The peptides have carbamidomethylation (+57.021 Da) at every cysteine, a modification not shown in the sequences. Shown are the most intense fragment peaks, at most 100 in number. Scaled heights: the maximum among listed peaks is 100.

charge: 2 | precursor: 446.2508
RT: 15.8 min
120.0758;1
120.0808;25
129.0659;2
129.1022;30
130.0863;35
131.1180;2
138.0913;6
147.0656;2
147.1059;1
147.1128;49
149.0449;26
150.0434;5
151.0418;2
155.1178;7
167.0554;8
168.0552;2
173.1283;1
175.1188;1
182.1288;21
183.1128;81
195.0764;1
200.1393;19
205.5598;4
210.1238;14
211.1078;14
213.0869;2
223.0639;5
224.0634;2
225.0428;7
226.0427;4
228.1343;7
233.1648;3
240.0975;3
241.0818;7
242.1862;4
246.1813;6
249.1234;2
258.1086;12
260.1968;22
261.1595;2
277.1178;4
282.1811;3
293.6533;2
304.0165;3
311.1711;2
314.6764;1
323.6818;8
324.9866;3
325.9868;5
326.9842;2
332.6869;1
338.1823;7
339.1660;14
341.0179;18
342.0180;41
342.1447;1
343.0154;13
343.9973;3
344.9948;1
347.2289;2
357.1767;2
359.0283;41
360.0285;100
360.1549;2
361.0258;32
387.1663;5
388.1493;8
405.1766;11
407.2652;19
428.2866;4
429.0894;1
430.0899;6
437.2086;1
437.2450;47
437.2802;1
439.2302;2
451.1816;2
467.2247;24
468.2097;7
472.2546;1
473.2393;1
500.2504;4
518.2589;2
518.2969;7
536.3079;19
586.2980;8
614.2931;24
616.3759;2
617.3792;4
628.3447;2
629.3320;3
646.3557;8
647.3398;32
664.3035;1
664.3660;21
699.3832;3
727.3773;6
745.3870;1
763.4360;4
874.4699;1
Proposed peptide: QVQEFLK
Match confidence: 99%
Mods: none | Formula: C41H66N10O12 | Precursor mass error: +1.0 ppm | Share of listed intensity explained: 49% | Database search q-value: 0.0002 | Protein: Protein disulfide-isomerase A4 (PDIA4, P13667) | Position in protein: 295-301 | Observed mass: 890.487 Da | Order taken from the database: none
Fragment matches: imm F 120.0808, y1-H2O 129.1022, y1-NH3 130.0863, y1 147.1128, a2 200.1393, b2-H2O 210.1238, b2-NH3 211.1078, b2 228.1343, FL-CO internal 233.1648, QE-H2O internal 240.0975, y2-H2O 242.1862, EF-CO internal 249.1234, QE internal 258.1086, y2 260.1968, FL internal 261.1595, EF internal 277.1178, y5-H2O++ 323.6818, y5++ 332.6869, b3-H2O 338.1823, b3-NH3 339.1660, VQE internal 357.1767, QEF-H2O internal 387.1663, QEF internal 405.1766, y3 407.2652, prec-H2O++ 437.2450, b4-H2O 467.2247, b4-NH3 468.2097, QEFL internal 518.2589, y4-H2O 518.2969, y4 536.3079, b5-H2O 614.2931, y5-H2O 646.3557, y5-NH3 647.3398, y5 664.3660, b6-H2O 727.3773, b6 745.3870, y6 763.4360

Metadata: The sample was taken from Homo sapiens. Sample conditions: material: oocyte (single cell); time: germinal vesicle stage; treatment: none (immature). Cleaved with trypsin. Instrument = Q Exactive HF; fragmentation = HCD.